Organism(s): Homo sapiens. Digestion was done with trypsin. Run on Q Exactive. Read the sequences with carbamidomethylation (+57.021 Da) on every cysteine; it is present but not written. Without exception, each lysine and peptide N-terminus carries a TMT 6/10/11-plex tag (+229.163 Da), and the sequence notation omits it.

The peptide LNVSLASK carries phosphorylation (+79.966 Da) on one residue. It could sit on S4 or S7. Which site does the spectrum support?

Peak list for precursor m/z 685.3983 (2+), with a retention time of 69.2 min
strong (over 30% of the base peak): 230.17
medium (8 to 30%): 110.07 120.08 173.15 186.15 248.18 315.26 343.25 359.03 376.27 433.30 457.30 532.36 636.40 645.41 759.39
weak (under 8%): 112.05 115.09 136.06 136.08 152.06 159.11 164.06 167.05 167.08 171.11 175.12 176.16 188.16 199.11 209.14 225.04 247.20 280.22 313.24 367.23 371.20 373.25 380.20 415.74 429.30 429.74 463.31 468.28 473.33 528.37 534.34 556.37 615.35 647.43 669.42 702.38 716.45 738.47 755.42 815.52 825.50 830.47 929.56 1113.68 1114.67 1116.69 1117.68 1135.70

The answer is S4, corresponding to LNVS(+79.97)LASK. Ion(s) y2 at 463.31, y3 at 534.34 and y4 at 647.43: match for S4, no match for S7.

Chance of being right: 0.99
Ions assigned:
- whole tag, 230.17
- a1, 315.26
- b1, 343.25
- y1, 376.27
- a2, 429.30
- b2, 457.30
- y2, 463.31
- a3, 528.37
- y3, 534.34
- b3, 556.37
- precursor-H3PO4++, 636.40
- y4, 647.43
- y5-H3PO4, 716.45
- b5-H3PO4, 738.47
- y6-H3PO4, 815.52
- y7-H3PO4, 929.56